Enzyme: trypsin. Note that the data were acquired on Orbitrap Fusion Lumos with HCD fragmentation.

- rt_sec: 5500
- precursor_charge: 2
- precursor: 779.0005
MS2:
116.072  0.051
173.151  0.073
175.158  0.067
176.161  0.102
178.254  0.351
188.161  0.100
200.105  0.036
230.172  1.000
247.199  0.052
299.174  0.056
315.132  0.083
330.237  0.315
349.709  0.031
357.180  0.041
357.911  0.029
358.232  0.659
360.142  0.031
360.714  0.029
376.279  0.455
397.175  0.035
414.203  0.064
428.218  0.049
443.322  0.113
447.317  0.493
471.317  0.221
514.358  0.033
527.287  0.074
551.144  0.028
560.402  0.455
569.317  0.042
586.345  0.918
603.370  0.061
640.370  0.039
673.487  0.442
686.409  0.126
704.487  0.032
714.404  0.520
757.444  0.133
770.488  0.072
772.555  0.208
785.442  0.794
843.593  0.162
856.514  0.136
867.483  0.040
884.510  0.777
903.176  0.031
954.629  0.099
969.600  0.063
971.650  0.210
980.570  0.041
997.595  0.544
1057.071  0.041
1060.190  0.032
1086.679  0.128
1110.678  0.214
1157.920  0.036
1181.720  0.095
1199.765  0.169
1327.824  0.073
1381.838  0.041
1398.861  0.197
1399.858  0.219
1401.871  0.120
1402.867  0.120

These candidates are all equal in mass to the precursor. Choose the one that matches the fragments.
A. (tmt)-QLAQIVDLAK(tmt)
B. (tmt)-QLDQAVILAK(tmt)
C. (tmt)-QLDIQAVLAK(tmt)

B; (tmt)-QLDQAVILAK(tmt). A count of matched b and y ions gives 10 for A, 18 for B and 12 for C.

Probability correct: 99%
Labelled peaks: 376.279: y1 | 447.317: y2 | 560.402: y3 | 673.487: y4 | 772.555: y5 | 843.593: y6 | 971.650: y7 | 1086.679: y8 | 1199.765: y9 | 358.232: b1 | 471.317: b2 | 586.345: b3 | 714.404: b4 | 785.442: b5 | 884.510: b6 | 997.595: b7 | 1110.678: b8 | 1181.720: b9 | 954.629: y7-NH3 | 569.317: b3-NH3 | 867.483: b6-NH3 | 980.570: b7-NH3 | 330.237: a1 | 443.322: a2 | 686.409: a4 | 757.444: a5 | 856.514: a6 | 969.600: a7 | 770.488: precursor-NH3 2+ | 200.105: int. QA | 299.174: int. QAV | 315.132: int. DQA | 357.180: int. LDQ | 414.203: int. DQAV | 428.218: int. LDQA | 230.172: cleaved tag